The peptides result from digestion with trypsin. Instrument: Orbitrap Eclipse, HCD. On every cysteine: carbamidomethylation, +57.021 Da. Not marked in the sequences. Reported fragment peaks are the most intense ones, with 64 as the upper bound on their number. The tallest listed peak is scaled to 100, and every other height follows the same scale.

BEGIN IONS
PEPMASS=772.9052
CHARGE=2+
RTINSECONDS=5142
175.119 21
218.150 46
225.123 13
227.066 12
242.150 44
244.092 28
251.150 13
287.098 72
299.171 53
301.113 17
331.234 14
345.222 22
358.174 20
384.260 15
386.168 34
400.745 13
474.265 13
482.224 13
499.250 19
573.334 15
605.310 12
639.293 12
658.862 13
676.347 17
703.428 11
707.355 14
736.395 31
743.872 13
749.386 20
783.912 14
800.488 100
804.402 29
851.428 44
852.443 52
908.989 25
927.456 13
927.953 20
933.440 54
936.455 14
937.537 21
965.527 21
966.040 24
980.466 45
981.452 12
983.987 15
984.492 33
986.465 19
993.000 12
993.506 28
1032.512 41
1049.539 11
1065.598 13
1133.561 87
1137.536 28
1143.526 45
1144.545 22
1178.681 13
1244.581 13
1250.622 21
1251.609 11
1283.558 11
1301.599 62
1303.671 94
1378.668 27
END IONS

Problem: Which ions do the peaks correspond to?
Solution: 175.119 -> y1 +R | 605.310 -> y5 | 676.347 -> y6 +A | 804.402 -> y7 +Q | 933.440 -> y8 +E | 1032.512 -> y9 +V | 1133.561 -> y10 +T | 1303.671 -> y12 +GL | 242.150 -> b2 +IQ | 299.171 -> b3 +G | 707.355 -> y13-H2O²⁺ | 225.123 -> b2-NH3 | 852.443 -> b8-NH3

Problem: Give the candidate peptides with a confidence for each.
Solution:
1. IQGLTVEQAEAVMR (99%)
Apparently also in the isolation window: DGNVLLHEMQIQHPTASLIAK, charge 3, m/z 772.41; its peaks: 218.150 -> y2 | 287.098 -> b3 | 331.234 -> y3 | 386.168 -> b4 | 499.250 -> b5 | 800.488 -> y8 | 1065.598 -> y10 | 1137.536 -> b10 | 1178.681 -> y11 | 1250.622 -> b11 | 1378.668 -> b12